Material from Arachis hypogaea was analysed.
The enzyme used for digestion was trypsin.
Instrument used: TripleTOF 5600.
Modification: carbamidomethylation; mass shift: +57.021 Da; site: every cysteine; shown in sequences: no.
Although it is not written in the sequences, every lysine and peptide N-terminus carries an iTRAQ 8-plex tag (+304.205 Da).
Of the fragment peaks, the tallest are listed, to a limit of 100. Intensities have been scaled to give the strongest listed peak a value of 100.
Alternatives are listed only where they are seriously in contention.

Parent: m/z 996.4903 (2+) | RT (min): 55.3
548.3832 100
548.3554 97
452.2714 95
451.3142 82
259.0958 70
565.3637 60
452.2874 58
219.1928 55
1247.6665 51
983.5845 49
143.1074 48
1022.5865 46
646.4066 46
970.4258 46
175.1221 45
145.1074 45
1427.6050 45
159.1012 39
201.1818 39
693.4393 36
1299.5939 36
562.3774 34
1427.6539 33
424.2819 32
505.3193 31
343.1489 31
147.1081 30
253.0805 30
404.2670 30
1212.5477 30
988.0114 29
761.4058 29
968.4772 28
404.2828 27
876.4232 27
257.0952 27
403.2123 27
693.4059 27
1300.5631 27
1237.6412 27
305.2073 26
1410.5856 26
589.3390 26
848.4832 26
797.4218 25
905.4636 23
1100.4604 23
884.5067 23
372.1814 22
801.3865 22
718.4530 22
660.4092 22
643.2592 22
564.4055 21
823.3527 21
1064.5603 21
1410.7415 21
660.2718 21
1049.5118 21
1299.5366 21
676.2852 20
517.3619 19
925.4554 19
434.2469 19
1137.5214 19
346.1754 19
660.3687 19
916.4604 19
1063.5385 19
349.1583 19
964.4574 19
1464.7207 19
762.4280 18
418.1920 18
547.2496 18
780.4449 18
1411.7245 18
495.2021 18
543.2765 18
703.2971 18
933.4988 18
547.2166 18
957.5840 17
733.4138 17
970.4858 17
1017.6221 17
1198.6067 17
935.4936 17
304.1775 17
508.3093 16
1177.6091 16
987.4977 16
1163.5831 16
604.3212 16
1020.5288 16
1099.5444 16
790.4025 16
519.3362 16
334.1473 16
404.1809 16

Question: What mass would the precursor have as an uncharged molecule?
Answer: 1990.966 Da, calculated as (m/z − 1.00728) × 2.

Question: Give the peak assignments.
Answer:
- 565.36: b2
- 452.29: b1
- 1022.59: b6
- 970.43: y7
- 175.12: y1
- 1299.59: y10
- 1427.65: y11
- 424.28: a1
- 1212.55: y9
- 823.35: y6
- 676.29: y5
- 547.25: y4
- 780.44: b4
- 987.50: precursor-18^2

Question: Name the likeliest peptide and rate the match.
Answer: FLQSLEFFEENER
P(correct): 0.99
Other contenders: nothing close

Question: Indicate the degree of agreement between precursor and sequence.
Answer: The computed m/z is 996.5044; the error is therefore -14.2 ppm.

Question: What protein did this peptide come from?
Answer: W2 domain-containing protein (Ahy_A09g043915, A0A445BJG7), residues 131 to 143.